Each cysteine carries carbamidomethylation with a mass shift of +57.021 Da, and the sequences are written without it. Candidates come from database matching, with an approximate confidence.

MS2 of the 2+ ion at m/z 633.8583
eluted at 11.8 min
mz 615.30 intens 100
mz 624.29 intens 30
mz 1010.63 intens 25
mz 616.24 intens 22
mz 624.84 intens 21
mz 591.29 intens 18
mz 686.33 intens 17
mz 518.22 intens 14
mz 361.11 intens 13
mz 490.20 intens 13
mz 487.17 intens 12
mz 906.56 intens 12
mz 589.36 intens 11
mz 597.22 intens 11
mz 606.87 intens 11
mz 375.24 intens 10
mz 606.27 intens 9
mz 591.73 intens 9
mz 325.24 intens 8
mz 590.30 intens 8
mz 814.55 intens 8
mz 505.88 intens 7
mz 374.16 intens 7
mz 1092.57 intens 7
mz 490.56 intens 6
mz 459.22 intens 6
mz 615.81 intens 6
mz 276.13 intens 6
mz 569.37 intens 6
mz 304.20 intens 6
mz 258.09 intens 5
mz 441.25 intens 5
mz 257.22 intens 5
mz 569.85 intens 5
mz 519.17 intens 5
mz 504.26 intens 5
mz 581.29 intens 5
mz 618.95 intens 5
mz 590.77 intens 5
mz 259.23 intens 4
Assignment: AGKPVKPLDADR
ID confidence: confident
Could also be: none
PTMs: none | Molecular formula: C55H95N17O17 | Explained intensity: 29% | Backbone bonds with an ion: 7 of 11 | Source protein: NAD(P)(+)--arginine ADP-ribosyltransferase (AB1Y20_013272, A0AB34IL50) | Taxon: Prymnesium parvum | Neutral mass: 1265.702 Da | Residues whose order the peaks leave open: A1-G2, P4-V5, L8-D9, A10-D11
Assignments:
  361.11 y3+
  589.36 y5+
  686.33 y6+
  814.55 y7+
  1010.63 y9+
  505.88 y9++
  569.85 y10++
  257.22 b3+
  581.29 b6+
  906.56 b9+
  1092.57 b11+
  459.22 y4-NH3+
  624.84 p-H2O++

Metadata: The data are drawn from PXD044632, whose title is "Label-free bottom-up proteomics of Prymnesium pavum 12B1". The sample was prepared from Prymnesium parvum. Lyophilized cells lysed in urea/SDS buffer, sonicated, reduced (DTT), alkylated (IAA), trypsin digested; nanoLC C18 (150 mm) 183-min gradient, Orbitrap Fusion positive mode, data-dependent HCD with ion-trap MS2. The sample: strain: 12B1; material: lyophilized cell pellet; extract: tryptic peptides (urea/SDS lysate). The peptides result from digestion with trypsin. Measured on Orbitrap Fusion (CID). Fragment tolerance: 0.5 m/z.